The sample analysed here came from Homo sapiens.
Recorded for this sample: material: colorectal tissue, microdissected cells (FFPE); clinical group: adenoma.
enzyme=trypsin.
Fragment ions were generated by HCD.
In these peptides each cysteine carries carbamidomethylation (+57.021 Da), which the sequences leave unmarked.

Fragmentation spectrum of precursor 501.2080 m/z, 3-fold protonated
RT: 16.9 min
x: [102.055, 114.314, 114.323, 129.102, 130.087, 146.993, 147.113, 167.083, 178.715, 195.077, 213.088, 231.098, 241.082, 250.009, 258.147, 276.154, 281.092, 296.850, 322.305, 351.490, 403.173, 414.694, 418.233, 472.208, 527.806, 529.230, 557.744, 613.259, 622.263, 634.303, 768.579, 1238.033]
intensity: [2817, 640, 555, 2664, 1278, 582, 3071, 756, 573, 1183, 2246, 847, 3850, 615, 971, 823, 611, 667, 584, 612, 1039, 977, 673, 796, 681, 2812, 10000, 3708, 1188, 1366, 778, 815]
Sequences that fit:
1. EEEGGGDGHSEAAEK - high, 99%
Mods: none; Calculated monoisotopic mass: 1500.5965 Da; Matched intensity: 75%; Bonds covered: 9 of 14; Protein match: TELO2-interacting protein 2 (TTI2, Q6NXR4); Location: 98-112; Observed mass: 1500.602 Da; Order not fixed by the main ion series: G8-H9, S10-E11
Fragment annotation: 557.744 = y12++, 241.082 = b2-H2O, 613.259 = y13-H2O++, 147.113 = y1, 102.055 = a1, 529.230 = y11++, 129.102 = y1-H2O, 634.303 = y6, 130.087 = y1-NH3, 622.263 = y13++, 414.694 = y8++, 258.147 = y2-H2O, 231.098 = a2, 276.154 = y2, 472.208 = y9++, 418.233 = y4